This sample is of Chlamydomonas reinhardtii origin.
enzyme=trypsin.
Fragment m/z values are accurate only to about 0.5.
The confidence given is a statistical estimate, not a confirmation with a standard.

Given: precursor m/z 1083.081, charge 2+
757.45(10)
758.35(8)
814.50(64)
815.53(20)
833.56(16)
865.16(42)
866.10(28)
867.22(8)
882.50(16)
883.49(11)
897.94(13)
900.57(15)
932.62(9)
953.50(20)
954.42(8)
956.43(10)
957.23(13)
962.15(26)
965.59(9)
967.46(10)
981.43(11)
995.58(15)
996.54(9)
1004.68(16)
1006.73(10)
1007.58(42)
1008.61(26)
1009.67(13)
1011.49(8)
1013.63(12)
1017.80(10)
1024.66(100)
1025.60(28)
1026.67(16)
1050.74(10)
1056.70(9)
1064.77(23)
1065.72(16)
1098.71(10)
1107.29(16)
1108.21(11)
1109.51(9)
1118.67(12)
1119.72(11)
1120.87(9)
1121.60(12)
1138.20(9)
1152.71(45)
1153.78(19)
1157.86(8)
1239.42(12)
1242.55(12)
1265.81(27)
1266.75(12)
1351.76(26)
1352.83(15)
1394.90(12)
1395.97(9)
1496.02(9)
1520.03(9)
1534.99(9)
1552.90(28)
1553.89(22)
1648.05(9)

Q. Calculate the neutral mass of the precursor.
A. 2164.147 Da, calculated as (m/z − 1.00728) × 2.

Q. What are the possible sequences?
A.
  IEQELGTEIKPIPAQIEEK	very high

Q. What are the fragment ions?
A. y7 = 814.50, y7 isotope = 815.53, y15^2+ = 833.56, b8-18 = 882.50, b8 = 900.57, y17^2+ = 962.15, b9-18 = 995.58, y9-17 = 1007.58, y9-17 isotope = 1008.61, b9 = 1013.63, y9 = 1024.66, y9 isotope = 1025.60, y10 = 1152.71, y10 isotope = 1153.78, y11 = 1265.81, y11 isotope = 1266.75, b12 = 1351.76, b12 isotope = 1352.83, y12 = 1394.90, y12 isotope = 1395.97, y13 = 1496.02, b14 = 1520.03, y14 = 1552.90, y14 isotope = 1553.89, b15 or y15-18 = 1648.05